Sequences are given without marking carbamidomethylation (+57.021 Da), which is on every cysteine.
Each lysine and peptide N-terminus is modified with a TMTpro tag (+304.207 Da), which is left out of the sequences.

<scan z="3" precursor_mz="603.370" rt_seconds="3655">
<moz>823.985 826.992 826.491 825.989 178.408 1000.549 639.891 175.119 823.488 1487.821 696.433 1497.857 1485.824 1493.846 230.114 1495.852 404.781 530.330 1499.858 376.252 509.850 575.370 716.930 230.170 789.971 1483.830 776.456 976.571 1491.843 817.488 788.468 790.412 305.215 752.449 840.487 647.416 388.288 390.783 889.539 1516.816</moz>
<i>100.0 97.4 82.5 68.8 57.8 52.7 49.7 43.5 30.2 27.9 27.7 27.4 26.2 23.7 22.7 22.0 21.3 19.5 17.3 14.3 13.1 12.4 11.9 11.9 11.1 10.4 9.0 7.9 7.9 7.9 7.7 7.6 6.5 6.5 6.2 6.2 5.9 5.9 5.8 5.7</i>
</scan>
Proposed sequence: AKPLMELIER, probability 99%
Modifications: only the fixed ones
Molecular formula: C69[13C]14H144N16[15N]4O21S
Calculated monoisotopic mass: 1807.0887 Da
Intensity explained: 28%
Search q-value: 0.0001
Species: Homo sapiens
Neutral mass: 1807.088 Da
Residues the ladder does not order: P3-L4, I8-E9
Explained peaks:
mz,ion
175.119,y1 +R
530.330,y4 +LIE
790.412,y6 +ME
1000.549,y8 +PL
716.930,y9 2+ +K
376.252,b1 +A
404.781,b2 2+ +K
509.850,b4 2+ +PL
575.370,b5 2+ +M
639.891,b6 2+ +E
696.433,b7 2+ +L
305.215,whole tag

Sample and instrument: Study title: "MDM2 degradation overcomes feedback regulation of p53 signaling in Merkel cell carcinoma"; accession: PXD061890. The sample material stems from Homo sapiens. The digest was prepared with trypsin. Instrument: Orbitrap Fusion Lumos, HCD.